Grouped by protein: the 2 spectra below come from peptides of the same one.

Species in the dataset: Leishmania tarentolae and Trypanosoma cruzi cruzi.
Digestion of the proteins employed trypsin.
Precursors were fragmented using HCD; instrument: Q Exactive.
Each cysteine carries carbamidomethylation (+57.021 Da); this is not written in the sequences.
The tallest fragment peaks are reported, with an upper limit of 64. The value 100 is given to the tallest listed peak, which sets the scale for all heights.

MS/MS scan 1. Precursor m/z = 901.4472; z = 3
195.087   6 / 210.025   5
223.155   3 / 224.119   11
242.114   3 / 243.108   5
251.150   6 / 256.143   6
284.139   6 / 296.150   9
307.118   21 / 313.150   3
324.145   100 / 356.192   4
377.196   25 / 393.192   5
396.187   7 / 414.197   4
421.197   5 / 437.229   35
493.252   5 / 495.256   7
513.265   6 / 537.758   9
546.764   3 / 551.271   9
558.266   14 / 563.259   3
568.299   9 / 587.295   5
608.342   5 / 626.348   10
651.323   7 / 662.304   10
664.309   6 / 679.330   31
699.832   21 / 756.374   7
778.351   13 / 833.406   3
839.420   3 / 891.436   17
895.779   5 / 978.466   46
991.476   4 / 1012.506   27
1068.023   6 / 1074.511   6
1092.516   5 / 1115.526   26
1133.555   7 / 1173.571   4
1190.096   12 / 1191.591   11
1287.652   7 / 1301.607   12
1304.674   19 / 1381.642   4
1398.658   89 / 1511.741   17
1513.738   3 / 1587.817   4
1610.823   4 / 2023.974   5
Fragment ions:
int. HL-CO 223.155
int. PGS 242.114
int. NQ 243.108
int. HL 251.150
int. PW-CO 256.143
int. PW 284.139
a2 296.150
int. PGSA 313.150
b2 324.145
int. LNQ 356.192
y3 377.196
int. PGSAT 414.197
int. PWH 421.197
b3 437.229
int. HLNQ 493.252
int. PGSATV 513.265
b10-H2O^2 537.758
b10^2 546.764
b4 551.271
y10^2 558.266
y5 563.259
b11-H2O^2 587.295
b5-NH3 662.304
y6 664.309
b5 679.330
y12^2 699.832
y13^2 756.374
y7 778.351
b7 833.406
y23^3 839.420
y8 891.436
precursor-NH3^3 895.779
y9 978.466
b9 991.476
y19^2 1012.506
y20-NH3^2 1068.023
b10-H2O 1074.511
b10 1092.516
y10 1115.526
y21^2 1133.555
b11-H2O 1173.571
y22^2 1190.096
b11 1191.591
b12-NH3 1287.652
y11 1301.607
b12 1304.674
y12-NH3 1381.642
y12 1398.658
y13 1511.741
b14 1587.817
y14 1610.823
Rank 1: WHLNQPGSATVLPWHSLNTADMAR [99%]

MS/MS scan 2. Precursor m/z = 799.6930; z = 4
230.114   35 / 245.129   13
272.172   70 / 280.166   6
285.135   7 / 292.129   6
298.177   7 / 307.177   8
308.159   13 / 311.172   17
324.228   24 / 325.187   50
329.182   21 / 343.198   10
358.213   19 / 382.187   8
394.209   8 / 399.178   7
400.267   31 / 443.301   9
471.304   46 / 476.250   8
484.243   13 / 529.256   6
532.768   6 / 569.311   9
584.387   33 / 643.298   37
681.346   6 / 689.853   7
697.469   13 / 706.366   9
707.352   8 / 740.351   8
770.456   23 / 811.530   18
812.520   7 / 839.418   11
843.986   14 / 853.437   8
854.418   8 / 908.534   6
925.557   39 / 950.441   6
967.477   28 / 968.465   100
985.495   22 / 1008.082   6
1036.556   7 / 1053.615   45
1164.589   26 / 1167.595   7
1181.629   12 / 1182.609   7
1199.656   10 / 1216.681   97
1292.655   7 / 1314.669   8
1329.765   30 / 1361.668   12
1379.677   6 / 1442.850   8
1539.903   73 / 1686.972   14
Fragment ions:
b2 230.114
int. PF 245.129
y2 272.172
int. FH 285.135
int. YQ 292.129
int. NPV 311.172
int. PLI 324.228
b3-H2O 325.187
int. QSI 329.182
b3 343.198
int. IPF 358.213
int. PFH 382.187
int. HFN 399.178
y3 400.267
y4 471.304
int. QSIF 476.250
b8-H2O^2 484.243
int. PFHF 529.256
b9-H2O^2 532.768
b5-H2O 569.311
y5 584.387
int. PFHFN 643.298
b12-H2O^2 689.853
y6 697.469
b6-H2O 706.366
b6-NH3 707.352
int. PFHFNP 740.351
y13^2 770.456
y14^2 843.986
b7-H2O 853.437
b7-NH3 854.418
y8-NH3 908.534
y8 925.557
b8-H2O 967.477
b8-NH3 968.465
b8 985.495
y17^2 1008.082
y9 1053.615
b10-NH3 1164.589
y10-NH3 1199.656
y10 1216.681
b11-NH3 1292.655
y11 1329.765
b12-NH3 1379.677
y12 1442.850
y13 1539.903
y14 1686.972
Rank 1: QTIPFHFNPVQSIFPLIYQNNLLAKPR [99%]

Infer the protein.
Large ribosomal subunit protein uL15/eL18 domain-containing protein (LtaPh_1600200, A0A640KE63, Leishmania tarentolae).

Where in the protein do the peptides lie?
QTIPFHFNPVQSIFPLIYQNNLLAKPR (69-95), WHLNQPGSATVLPWHSLNTADMAR (395-418).

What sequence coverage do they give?
Of the 424 residues in the protein, the peptides cover 51, or 12%.